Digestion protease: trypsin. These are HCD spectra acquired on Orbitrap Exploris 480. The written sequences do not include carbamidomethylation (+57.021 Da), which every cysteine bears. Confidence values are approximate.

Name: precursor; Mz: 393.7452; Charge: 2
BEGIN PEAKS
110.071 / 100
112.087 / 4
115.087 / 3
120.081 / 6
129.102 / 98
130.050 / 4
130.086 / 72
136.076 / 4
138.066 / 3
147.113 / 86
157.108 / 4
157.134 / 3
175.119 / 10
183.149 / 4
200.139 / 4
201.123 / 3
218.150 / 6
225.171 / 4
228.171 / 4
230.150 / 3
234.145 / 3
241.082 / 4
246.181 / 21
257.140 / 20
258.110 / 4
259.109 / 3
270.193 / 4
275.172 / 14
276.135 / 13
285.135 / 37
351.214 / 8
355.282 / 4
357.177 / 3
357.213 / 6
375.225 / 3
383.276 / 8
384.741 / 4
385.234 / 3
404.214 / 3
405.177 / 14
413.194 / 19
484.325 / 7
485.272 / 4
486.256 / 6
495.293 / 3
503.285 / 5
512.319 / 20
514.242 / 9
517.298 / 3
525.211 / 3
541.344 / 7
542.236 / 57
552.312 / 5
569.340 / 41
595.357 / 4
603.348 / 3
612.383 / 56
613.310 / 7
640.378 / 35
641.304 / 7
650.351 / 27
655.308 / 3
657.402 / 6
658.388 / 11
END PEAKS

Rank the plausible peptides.
RIIEGAK
Est. probability: 0.85
Could also be: RLLEGAK - 0.15
Mass alone cannot separate the I and L versions.

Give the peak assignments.
112.087 is imm. R-NH3 | 129.102 is y1-H2O | 130.086 is y1-NH3 | 147.113 is y1 | 200.139 is y2-H2O | 201.123 is y2-NH3 | 218.150 is y2 | 258.110 is int. EGA | 270.193 is b2 | 275.172 is y3 | 355.282 is a3 | 383.276 is b3 | 384.741 is precursor-H2O++ | 385.234 is precursor-NH3++ | 404.214 is y4 | 484.325 is a4 | 495.293 is b4-NH3 | 512.319 is b4 | 517.298 is y5 | 541.344 is a5 | 552.312 is b5-NH3 | 569.340 is b5 | 612.383 is a6 | 640.378 is b6

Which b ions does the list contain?
b2, b3, b4, b5 and b6.

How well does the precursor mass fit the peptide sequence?
The m/z calculates to 393.7452, so the error is -0.1 ppm.